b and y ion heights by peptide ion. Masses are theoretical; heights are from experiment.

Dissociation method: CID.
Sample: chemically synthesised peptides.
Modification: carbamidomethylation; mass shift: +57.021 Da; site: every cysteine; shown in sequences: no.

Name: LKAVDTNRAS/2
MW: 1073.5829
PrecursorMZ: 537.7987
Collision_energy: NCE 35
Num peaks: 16
242.186 180 b_2
313.223 60 b_3
333.188 10 y_3
381.691 10 y_7^2
412.292 70 b_4
417.209 30 y_8^2
447.231 40 y_4
449.759 60 b_8^2
481.257 230 y_9^2
485.277 120 b_9^2
527.319 150 b_5
548.279 250 y_5
628.366 20 b_6
663.306 350 y_6
762.374 310 y_7
833.411 999 y_8

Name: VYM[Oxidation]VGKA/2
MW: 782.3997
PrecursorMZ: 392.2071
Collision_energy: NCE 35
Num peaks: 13
218.150 40 y_2
261.141 20 y_5^2
263.139 380 b_2
275.171 180 y_3
342.673 120 y_6^2
347.683 519 b_6^2
374.240 569 y_4
410.174 210 b_3
509.243 130 b_4
521.275 999 y_5
566.264 110 b_5
684.339 190 y_6
694.359 70 b_6

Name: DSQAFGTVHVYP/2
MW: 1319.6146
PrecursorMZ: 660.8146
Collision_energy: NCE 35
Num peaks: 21
279.134 80 y_2
331.125 20 b_3
402.162 100 b_4
472.217 20 b_9^2
495.756 10 y_9^2
515.261 90 y_4
521.751 60 b_10^2
549.230 130 b_5
559.785 70 y_10^2
603.301 829 y_11^2
606.252 60 b_6
614.330 70 y_5
707.299 40 b_7
715.377 60 y_6
772.399 260 y_7
806.368 40 b_8
919.467 170 y_8
943.427 40 b_9
990.504 80 y_9
1042.495 260 b_10
1205.559 999 b_11

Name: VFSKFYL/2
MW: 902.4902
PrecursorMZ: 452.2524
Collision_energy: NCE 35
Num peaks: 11
132.102 10 y_1
247.144 300 b_2
295.165 20 y_2
334.176 20 b_3
386.705 20 b_6^2
402.718 20 y_6^2
570.329 30 y_4
609.340 10 b_5
657.361 999 y_5
772.403 110 b_6
804.429 100 y_6

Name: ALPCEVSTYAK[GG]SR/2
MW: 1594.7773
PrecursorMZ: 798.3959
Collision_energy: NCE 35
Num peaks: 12
262.151 10 y_2
504.289 30 y_3
575.326 40 y_4
670.323 30 b_6
706.335 999 y_11^2
738.389 30 y_5
839.437 30 y_6
926.469 70 y_7
1025.537 30 y_8
1154.580 20 y_9
1334.641 10 b_11
1411.663 10 y_11

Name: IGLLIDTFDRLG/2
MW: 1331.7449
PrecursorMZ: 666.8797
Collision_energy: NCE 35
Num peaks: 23
284.197 230 b_3
345.224 90 y_3
397.281 360 b_4
460.251 130 y_4
468.743 210 y_8^2
510.365 280 b_5
525.285 50 y_9^2
572.822 529 b_10^2
581.827 899 y_10^2
607.320 300 y_5
610.338 300 y_11^2
625.392 140 b_6
629.364 420 b_11^2
708.367 310 y_6
726.440 50 b_7
823.394 999 y_7
873.508 60 b_8
936.479 709 y_8
988.535 80 b_9
1049.563 190 y_9
1144.636 220 b_10
1162.647 20 y_10
1219.668 40 y_11

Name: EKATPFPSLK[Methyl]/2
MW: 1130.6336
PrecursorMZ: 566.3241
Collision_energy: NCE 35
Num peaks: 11
258.145 60 b_2
329.182 140 b_3
351.713 10 y_6^2
430.230 160 b_4
458.297 110 y_4
501.803 160 y_9^2
605.366 20 y_5
702.419 999 y_6
803.466 340 y_7
874.503 609 y_8
971.520 20 b_9

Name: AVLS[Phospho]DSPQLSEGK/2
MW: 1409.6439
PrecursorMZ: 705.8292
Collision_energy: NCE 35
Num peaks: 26
204.134 80 y_2
284.197 100 b_3
331.179 50 y_6^2
333.177 130 y_3
420.209 779 y_4
423.222 30 y_8^2
451.195 20 b_4
480.735 40 y_9^2
533.293 360 y_5
564.234 20 y_10^2
566.222 280 b_5
620.776 929 y_11^2
653.254 410 b_6
661.352 180 y_6
670.311 200 y_12^2
750.307 10 b_7
758.404 999 y_7
845.436 490 y_8
878.366 110 b_8
960.463 150 y_9
991.450 320 b_9
1078.482 30 b_10
1127.462 230 y_10
1207.524 80 b_11
1240.546 80 y_11
1264.546 40 b_12

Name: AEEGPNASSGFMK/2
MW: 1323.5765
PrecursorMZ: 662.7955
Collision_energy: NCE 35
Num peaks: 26
201.087 100 b_2
278.153 90 y_2
330.130 110 b_3
387.151 80 b_4
421.197 30 y_8^2
425.222 50 y_3
469.724 140 y_9^2
482.243 120 y_4
484.204 40 b_5
498.234 100 y_10^2
562.756 999 y_11^2
569.275 190 y_5
598.247 120 b_6
627.277 70 y_12^2
656.307 509 y_6
669.284 20 b_7
727.344 180 y_7
756.316 50 b_8
841.387 40 y_8
843.348 40 b_9
900.369 10 b_10
938.440 519 y_9
995.461 689 y_10
1047.438 80 b_11
1124.504 260 y_11
1178.478 90 b_12

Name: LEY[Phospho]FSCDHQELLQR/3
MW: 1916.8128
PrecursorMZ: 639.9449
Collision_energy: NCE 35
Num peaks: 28
243.134 60 b_2
303.178 20 y_2
393.727 20 y_6^2
416.262 60 y_3
462.257 70 y_7^2
486.164 100 b_3
519.770 50 y_8^2
529.346 60 y_4
566.694 60 b_8^2
599.785 70 y_9^2
630.723 639 b_9^2
633.232 80 b_4
643.301 20 y_10^2
658.388 60 y_5
695.245 40 b_10^2
716.836 230 y_11^2
720.264 40 b_5
751.786 30 b_11^2
786.447 80 y_6
808.329 10 b_12^2
838.350 999 y_12^2
872.358 30 b_13^2
880.295 20 b_6
902.872 150 y_13^2
923.506 30 y_7
995.322 20 b_7
1038.533 10 y_8
1132.380 60 b_8